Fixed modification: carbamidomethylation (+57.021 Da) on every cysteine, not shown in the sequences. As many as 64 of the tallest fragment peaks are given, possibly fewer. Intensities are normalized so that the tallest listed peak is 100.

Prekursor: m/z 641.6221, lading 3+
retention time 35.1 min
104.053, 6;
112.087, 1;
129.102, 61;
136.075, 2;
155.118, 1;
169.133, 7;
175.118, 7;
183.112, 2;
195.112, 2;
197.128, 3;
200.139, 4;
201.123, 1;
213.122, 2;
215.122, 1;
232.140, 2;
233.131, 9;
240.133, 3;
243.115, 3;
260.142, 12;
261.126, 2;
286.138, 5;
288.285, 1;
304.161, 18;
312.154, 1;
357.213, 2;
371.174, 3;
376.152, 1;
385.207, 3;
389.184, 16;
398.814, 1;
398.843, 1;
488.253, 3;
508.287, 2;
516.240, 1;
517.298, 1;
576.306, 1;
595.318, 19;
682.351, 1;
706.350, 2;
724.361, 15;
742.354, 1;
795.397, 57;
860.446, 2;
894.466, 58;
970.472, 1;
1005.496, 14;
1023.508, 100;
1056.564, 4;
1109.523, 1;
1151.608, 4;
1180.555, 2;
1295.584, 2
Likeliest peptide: M[+15.9949]LDAEDM[+15.9949]VNTVRPDER (confidence 90%)
Modified residues: oxidation on M1 and oxidation on M7; Chemical formula: C76H127N23O31S2; Calculated monoisotopic mass: 1921.8510 Da; Matched intensity: 11%; Measured neutral mass: 1921.844 Da; Order not fixed by the main ion series: M1-L2, A4-R12, P13-D14
Interpreted peaks: 175.118 -> y_1 | 304.161 -> y_2 | 516.240 -> y_4 | 261.126 -> b_2 | 376.152 -> b_3 | 197.128 -> b_2-CH4SO | 243.115 -> b_2-H2O | 312.154 -> b_3-CH4SO | 233.131 -> a_2 | 104.053 -> Imm-M | 112.087 -> Imm-R-NH3
Likely also present: MKEVAESYLGR (2+), giving 232.140 -> y_2 | 260.142 -> b_2 | 389.184 -> b_3 | 488.253 -> b_4 | 508.287 -> y_4 | 595.318 -> y_5 | 724.361 -> y_6 | 795.397 -> y_7 | 894.466 -> y_8 | 1023.508 -> y_9 | 1151.608 -> y_10

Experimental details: Sample organism: Schistosoma mansoni. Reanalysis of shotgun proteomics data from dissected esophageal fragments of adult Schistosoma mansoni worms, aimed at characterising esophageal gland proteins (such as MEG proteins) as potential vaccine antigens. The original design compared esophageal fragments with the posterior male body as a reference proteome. Sample conditions: material: esophageal fragment of adult worm; time: adult, 45 days after mouse infection. Proteolysis was carried out with trypsin. The peptides were measured on Q Exactive HF.